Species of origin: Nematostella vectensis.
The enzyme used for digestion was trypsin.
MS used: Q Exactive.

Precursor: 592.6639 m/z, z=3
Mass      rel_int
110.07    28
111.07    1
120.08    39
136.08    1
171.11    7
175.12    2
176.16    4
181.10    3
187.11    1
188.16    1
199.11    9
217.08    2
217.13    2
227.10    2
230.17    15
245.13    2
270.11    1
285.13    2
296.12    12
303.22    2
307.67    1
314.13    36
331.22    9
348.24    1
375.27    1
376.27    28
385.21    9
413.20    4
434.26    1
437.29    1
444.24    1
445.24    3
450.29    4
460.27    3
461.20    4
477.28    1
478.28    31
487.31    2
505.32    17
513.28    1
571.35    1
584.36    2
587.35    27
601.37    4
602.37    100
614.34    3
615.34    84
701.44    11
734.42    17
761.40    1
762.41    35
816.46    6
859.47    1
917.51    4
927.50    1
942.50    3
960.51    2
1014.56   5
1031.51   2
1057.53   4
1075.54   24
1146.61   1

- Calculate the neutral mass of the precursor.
  A neutral mass of 1774.970 Da follows from (m/z − 1.00728) × 3.

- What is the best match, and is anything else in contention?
  [TMT6plex]-TFHFPTDVPEK[TMT6plex] (high)

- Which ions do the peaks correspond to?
  Imm-H (110.07), Imm-H+i (111.07), Imm-F (120.08), internal PT-28 (171.11), internal PT-18 (181.10), internal PT (199.11), internal TD (217.08), internal FP-28 (217.13), internal PE (227.10), whole tag (230.17), internal FP (245.13), internal FH (285.13), internal PTD-18 (296.12), a1 (303.22), internal PTD (314.13), b1 (331.22), y1 (376.27), internal PTDV (413.20), a2 (450.29), b2-18 (460.27), internal FPTD (461.20), b2 (478.28), y2-18 (487.31), y2 (505.32), y3-18 (584.36), a3 (587.35), y3 (602.37), b3 (615.34), y4 (701.44), a4 (734.42), b4 (762.41), y5 (816.46), b5 (859.47), y6 (917.51), b6-18 (942.50), b6 (960.51), y7 (1014.56), b7-18 (1057.53), b7 (1075.54)

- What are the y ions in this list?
  y1, y2, y3, y4, y5, y6 and y7.

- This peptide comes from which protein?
  Serpin domain-containing protein (NEMVEDRAFT_v1g186693, A7S7S1), residues 59 to 69.